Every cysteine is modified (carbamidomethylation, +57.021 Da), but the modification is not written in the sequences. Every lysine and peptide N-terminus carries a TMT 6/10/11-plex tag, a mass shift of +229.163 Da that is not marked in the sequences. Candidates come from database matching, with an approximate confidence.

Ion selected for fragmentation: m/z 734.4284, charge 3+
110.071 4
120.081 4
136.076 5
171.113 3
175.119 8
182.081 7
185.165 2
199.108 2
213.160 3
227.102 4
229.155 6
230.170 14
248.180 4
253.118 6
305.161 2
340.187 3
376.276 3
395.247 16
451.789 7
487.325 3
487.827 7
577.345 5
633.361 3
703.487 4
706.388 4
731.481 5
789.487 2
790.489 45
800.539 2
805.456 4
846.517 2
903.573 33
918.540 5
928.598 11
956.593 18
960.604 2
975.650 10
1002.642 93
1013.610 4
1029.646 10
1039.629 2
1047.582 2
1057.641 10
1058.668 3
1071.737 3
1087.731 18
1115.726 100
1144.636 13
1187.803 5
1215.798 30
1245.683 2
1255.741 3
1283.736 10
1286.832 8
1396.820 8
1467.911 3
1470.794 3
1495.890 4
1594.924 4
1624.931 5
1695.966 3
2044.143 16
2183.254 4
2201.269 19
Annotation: precursor at 2201.27, b5 at 956.59, intact tag at 230.17, y10 at 1144.64, a5 at 928.60, b6 at 1057.64, b8 at 1283.74, a6 at 1029.65, b9 at 1396.82, y1 at 175.12, b3 at 731.48, b11 at 1624.93, y5 at 577.35, y8 at 918.54, y6 at 706.39, a3 at 703.49, b10 at 1495.89, immonium F at 120.08, y7 at 805.46, b12 at 1695.97, b8-18(2+) at 633.36, y13 at 1470.79, a8 at 1255.74, y9 at 1047.58, b6-18 at 1039.63, y2-17 at 305.16, y11 at 1245.68
Proposed sequence: GKSPQTPELVEALAFR (prob. 99%)
Chemical formula: C94[13C]8H167N23[15N]2O28
Intensity explained: 28%
Bonds covered: 10 of 15
Residues whose order the peaks leave open: G1-S3, P4-Q5, L13-F15

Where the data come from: Organism: Homo sapiens. Digestion: trypsin. Mass spectrometer used: Q Exactive HF-X. The software merged each recognised isotope cluster into one peak at charge 1.